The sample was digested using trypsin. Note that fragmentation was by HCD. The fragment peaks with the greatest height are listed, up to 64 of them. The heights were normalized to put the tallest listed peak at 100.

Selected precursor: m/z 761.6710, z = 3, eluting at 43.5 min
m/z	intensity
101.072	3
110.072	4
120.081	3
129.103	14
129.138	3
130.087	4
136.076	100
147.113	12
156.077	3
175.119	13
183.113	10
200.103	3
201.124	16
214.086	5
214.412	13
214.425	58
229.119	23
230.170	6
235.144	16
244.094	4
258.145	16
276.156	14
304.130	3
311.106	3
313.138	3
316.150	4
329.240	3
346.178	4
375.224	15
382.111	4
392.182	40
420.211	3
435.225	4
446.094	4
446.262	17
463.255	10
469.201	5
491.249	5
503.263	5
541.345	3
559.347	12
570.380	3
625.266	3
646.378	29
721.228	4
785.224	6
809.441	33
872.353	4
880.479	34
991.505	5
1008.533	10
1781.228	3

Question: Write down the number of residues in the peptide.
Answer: Peptide length = 19 residues.

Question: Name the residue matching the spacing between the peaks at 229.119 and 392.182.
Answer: With a residue mass of 163.063, tyrosine (Y) matches the gap of 163.063.

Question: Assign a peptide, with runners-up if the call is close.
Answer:
  LDYVSM[Oxidation]M[Oxidation]C[Carbamidomethyl]NEQAYSLAVEK | 99%

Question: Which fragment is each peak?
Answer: 101.072 = imm Q, 129.103 = y1-H2O, 130.087 = y1-NH3, 136.076 = imm Y, 147.113 = y1, 200.103 = internal QA, 201.124 = a2, 229.119 = b2, 244.094 = internal NE, 258.145 = y2-H2O, 276.156 = y2, 375.224 = y3, 382.111 = internal SM[Oxidation]M[Oxidation], 392.182 = b3, 435.225 = internal AYSL, 446.262 = y4, 463.255 = a4, 491.249 = b4, 559.347 = y5, 646.378 = y6, 809.441 = y7, 872.353 = b7, 880.479 = y8, 991.505 = y9-NH3, 1008.533 = y9

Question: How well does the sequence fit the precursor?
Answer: From the calculated m/z, 761.6708, an error of +0.3 ppm follows.